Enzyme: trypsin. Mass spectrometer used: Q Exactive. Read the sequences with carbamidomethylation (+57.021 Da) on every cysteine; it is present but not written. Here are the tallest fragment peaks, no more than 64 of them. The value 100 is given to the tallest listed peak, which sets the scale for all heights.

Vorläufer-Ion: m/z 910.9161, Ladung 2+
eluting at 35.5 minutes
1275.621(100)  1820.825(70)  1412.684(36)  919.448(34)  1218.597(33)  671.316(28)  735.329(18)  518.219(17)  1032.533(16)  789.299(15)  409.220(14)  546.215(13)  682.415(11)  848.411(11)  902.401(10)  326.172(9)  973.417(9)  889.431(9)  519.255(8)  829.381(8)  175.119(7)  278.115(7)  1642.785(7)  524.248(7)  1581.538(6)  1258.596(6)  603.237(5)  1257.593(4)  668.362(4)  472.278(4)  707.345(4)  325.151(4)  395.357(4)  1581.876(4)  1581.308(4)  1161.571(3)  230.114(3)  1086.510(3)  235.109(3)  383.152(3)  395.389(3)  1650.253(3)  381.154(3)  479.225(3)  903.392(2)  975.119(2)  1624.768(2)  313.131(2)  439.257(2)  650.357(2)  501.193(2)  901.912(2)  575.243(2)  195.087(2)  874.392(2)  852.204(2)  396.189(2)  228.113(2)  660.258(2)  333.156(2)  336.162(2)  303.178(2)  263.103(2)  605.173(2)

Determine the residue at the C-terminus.
R, arginine.

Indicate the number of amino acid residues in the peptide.
Residues: 17.

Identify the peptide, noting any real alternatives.
YGGMHGGEIALSESQER (very high)

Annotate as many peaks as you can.
mz,ion
175.119,y1
519.255,y4
735.329,y6
848.411,y7
919.448,y8
1032.533,y9
1161.571,y10
1218.597,y11
1275.621,y12
1412.684,y13
829.381,y16^2
278.115,b3
546.215,b5
603.237,b6
660.258,b7
789.299,b8
973.417,b10
1086.510,b11
1258.596,y12-NH3
518.219,a5
575.243,a6
901.912,prec-H2O^2
902.401,prec-NH3^2
1820.825,prec
195.087,internal HG
381.154,internal HGGE
383.152,internal GGMH

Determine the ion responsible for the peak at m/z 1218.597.
m/z 1218.597 is y11: the last 11 residues (GEIALSESQER), charge 1+.

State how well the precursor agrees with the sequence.
Expected m/z 910.9152; deviation +1.0 ppm.

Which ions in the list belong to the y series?
y1, y4, y6, y7, y8, y9, y10, y11, y12, y13 and y16.

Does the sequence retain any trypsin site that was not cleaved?
Count: 0.